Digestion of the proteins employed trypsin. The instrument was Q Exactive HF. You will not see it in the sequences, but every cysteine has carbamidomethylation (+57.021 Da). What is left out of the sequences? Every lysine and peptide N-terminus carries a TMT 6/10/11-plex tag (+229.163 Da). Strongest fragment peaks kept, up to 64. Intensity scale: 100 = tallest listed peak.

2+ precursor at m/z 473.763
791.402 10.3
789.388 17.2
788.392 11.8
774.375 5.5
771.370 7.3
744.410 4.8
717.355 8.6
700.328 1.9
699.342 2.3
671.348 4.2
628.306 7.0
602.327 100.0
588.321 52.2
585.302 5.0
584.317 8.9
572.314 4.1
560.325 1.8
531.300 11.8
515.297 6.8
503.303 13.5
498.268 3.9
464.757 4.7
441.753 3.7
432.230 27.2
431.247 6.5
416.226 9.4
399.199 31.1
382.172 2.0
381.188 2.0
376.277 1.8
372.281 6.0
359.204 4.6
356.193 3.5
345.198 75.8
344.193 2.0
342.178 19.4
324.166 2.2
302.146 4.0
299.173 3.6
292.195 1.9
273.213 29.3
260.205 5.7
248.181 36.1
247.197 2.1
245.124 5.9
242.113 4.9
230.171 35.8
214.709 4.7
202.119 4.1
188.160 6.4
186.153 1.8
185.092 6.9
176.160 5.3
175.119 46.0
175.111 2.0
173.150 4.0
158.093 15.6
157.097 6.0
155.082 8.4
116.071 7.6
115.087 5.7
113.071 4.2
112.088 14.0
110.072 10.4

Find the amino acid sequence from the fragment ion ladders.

The precursor at m/z 473.763 with charge 2+ has a neutral mass of 945.511 Da.

The y ions, taken from the C-terminus, build up from water plus a proton (19.018):
y1 175.119: +156.101 = R
y3 359.204: +184.085 = a gap that could be P + S
y4 416.226: +57.022 = G
y5 515.297: +99.071 = V
y6 602.327: +87.030 = S
Taking the last y ion from MH+ leaves 344.19 = possibly D, after taking off the terminal +229.16

b ladder, read from the N-terminal end, beginning with a proton (1.007):
b1 345.198: +344.191 = possibly D, after taking off the terminal +229.16
b2 432.230: +87.032 = S
b3 531.300: +99.070 = V
b4 588.321: +57.021 = G
From the last b ion up to MH+ less water: 340.19 = a gap, not read here

Result: <344.191>SVG<184.085>R, incomplete where a mass is shown.

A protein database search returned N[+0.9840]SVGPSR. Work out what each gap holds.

344.191 = [+229.1629]-N[+0.9840] (calculated 344.190)
184.085 = PS (calculated 184.085)
Total: 945.508 Da calculated, 945.511 Da from the precursor.

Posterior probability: 0.99
Peak annotations: imm. R-NH3 (112.088), int(GP) (155.082), int(VG) (157.097), y1-NH3 (158.093), y1 (175.119), int(PS) (185.092), cleaved tag (230.171), int(GPS) (242.113), y2-NH3 (245.124), y3-NH3 (342.178), b1 (345.198), y3 (359.204), y4-NH3 (399.199), y4 (416.226), b2 (432.230), prec-H2O(2+) (464.757), y5-NH3 (498.268), a3 (503.303), y5 (515.297), b3 (531.300), a4 (560.325), y6-H2O (584.317), y6-NH3 (585.302), b4 (588.321), y6 (602.327)